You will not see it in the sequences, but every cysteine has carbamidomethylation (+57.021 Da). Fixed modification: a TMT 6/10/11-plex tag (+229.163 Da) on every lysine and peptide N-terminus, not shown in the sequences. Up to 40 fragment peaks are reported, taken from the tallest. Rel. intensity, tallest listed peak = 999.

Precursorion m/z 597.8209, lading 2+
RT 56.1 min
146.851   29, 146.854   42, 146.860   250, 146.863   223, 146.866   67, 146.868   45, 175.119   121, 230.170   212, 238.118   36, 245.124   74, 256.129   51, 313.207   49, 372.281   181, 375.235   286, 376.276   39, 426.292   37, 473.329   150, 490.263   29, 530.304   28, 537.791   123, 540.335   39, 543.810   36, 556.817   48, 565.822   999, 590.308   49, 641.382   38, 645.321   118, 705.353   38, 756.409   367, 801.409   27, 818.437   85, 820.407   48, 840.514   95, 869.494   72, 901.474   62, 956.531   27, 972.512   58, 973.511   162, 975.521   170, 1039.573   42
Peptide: M[Oxidation]INTDLSR
Confidence: 0.50
Also possible: M[Oxidation]LNTDLSR, 0.50
Mass alone cannot separate the I and L versions.
Precursor neutral mass: 1193.627 Da
Peak labels for the first candidate:
146.851   29 (?), 146.854   42 (?), 146.860   250 (?), 146.863   223 (?), 146.866   67 (?), 146.868   45 (?), 175.119   121 (y(1)), 230.170   212 (intact tag), 238.118   36 (?), 245.124   74 (y(2)-NH3), 256.129   51 (?), 313.207   49 (?), 372.281   181 (?), 375.235   286 (y(3)), 376.276   39 (?), 426.292   37 (b(2)-CH4SO), 473.329   150 (?), 490.263   29 (y(4)), 530.304   28 (?), 537.791   123 (?), 540.335   39 (b(3)-CH4SO), 543.810   36 (?), 556.817   48 (?), 565.822   999 (p-CH4SO^2), 590.308   49 (?), 641.382   38 (b(4)-CH4SO), 645.321   118 (?), 705.353   38 (?), 756.409   367 (b(5)-CH4SO), 801.409   27 (y(7)-NH3), 818.437   85 (y(7)), 820.407   48 (b(5)), 840.514   95 (?), 869.494   72 (b(6)-CH4SO), 901.474   62 (?), 956.531   27 (b(7)-CH4SO), 972.512   58 (?), 973.511   162 (?), 975.521   170 (?), 1039.573   42 (?)

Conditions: Species in the dataset: Homo sapiens and Bos taurus. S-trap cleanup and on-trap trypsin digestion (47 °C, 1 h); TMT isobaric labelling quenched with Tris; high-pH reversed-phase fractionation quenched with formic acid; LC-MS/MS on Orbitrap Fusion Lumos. Recorded for this sample: strain: HEK293T; material: cells. enzyme=trypsin. Recorded with HCD fragmentation (instrument: Orbitrap Fusion Lumos).